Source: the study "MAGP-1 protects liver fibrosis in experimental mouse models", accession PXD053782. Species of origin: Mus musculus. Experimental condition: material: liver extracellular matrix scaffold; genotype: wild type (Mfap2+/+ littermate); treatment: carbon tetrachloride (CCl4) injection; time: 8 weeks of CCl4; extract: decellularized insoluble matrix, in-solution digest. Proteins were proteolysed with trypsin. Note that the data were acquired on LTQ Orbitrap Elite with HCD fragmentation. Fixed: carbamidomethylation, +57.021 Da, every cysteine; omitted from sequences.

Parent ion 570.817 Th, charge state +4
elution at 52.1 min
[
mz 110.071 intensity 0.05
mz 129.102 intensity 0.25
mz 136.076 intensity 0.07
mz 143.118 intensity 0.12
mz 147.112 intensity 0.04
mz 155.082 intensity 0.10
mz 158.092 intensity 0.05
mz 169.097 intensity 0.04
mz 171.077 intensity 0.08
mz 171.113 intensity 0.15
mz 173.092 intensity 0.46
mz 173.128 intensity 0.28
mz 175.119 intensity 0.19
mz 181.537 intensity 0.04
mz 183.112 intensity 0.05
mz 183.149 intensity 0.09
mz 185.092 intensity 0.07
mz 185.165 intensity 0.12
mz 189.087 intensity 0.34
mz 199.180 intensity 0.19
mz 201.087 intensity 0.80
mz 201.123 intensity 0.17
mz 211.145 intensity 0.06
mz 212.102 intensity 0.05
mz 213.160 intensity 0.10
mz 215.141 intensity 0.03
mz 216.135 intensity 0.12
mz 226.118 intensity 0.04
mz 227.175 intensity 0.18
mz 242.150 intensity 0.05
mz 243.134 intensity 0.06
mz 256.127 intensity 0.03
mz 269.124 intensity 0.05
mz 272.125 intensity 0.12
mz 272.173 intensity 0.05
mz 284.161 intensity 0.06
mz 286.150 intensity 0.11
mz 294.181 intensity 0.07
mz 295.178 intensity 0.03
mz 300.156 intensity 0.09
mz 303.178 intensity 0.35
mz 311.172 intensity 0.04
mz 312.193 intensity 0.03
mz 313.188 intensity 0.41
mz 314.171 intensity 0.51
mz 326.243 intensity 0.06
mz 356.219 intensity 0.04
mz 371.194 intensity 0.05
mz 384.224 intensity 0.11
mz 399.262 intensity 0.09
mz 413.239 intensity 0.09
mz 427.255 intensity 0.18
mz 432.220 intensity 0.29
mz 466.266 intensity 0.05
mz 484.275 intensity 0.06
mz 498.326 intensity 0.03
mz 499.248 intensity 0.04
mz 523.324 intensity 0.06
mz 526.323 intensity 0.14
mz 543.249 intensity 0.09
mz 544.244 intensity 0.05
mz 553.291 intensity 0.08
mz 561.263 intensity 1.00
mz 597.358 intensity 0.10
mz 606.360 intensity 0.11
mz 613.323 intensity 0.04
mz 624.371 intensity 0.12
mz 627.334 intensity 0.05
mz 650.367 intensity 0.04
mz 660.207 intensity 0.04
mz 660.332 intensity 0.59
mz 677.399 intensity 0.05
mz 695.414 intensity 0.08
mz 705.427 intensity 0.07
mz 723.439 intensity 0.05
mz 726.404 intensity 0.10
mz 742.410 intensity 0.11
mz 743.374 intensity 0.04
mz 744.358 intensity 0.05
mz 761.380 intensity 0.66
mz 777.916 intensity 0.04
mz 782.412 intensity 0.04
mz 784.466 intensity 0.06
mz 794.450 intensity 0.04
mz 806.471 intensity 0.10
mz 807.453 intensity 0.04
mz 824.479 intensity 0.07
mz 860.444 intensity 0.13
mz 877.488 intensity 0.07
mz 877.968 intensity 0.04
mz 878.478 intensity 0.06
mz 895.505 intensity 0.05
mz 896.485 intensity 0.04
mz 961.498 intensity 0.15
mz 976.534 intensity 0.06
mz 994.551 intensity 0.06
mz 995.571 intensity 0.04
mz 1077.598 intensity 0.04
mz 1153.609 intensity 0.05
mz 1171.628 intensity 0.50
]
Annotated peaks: 175.119 (y1+), 303.178 (y2+), 432.220 (y3+), 561.263 (y4+), 660.332 (y5+), 761.380 (y6+), 860.444 (y7+), 961.498 (y8+), 1171.628 (y10+), 650.367 (y11++), 742.410 (y13++), 877.968 (y16++), 201.087 (b2+), 314.171 (b3+), 427.255 (b4+), 526.323 (b5+), 597.358 (b6+), 726.404 (b7+), 158.092 (y1-NH3+), 286.150 (y2-NH3+), 543.249 (y4-H2O+), 743.374 (y6-H2O+), 744.358 (y6-NH3+), 173.092 (a2+), 399.262 (a4+), 498.326 (a5+), 143.118 (internal VA-CO), 169.097 (internal AP), 171.113 (internal VA), 173.128 (internal TV-CO), 183.112 (internal TV-H2O), 183.149 (internal PI-CO), 185.092 (internal PS), 185.165 (internal LV-CO), 199.180 (internal LL-CO), 201.123 (internal TV), 211.145 (internal PI), 213.160 (internal LV), 215.141 (internal IT), 216.135 (internal SK), 227.175 (internal LL), 243.134 (internal EL), 256.127 (internal APS), 272.125 (internal AEA), 294.181 (internal PIT-H2O), 295.178 (internal PSK-H2O), 300.156 (internal VAE), 312.193 (internal PIT), 313.188 (internal PSK), 326.243 (internal LLV), 356.219 (internal ELL), 371.194 (internal VAEA), 384.224 (internal APSK), 413.239 (internal LVAE), 523.324 (internal PSKPI), 624.371 (internal PSKPIT)
Top hit: AELLVAEAPSKPITVTVEEQR
Conf.: near certain
Also possible: none
Modifications: none; Formula: C100H170N26O34; Share of listed intensity explained: 77%; Bond coverage: 17 of 20; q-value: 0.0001; Measured neutral mass: 2279.239 Da